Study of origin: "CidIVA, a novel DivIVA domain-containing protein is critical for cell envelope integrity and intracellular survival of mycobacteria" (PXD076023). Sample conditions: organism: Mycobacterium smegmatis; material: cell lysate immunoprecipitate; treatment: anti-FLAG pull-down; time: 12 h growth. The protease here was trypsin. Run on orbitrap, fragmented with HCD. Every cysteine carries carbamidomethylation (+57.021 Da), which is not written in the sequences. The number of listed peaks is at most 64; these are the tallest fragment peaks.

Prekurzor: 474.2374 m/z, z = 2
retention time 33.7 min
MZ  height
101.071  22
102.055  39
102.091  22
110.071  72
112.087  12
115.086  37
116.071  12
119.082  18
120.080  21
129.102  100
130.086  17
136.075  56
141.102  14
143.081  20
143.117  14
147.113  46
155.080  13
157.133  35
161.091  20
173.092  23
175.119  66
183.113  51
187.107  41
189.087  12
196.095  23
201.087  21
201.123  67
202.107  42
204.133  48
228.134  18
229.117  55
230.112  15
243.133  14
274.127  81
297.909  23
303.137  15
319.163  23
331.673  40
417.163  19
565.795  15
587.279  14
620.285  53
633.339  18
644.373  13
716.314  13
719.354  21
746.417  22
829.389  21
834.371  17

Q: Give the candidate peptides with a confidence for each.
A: LDVSDVDGK
Confidence in the match: near certain

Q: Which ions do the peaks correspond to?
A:
129.102,y1-H2O
130.086,y1-NH3
147.113,y1
187.107,y2-NH3
201.123,a2
204.133,y2
229.117,b2
319.163,y3
417.163,int. DVSD
620.285,y6
719.354,y7
834.371,y8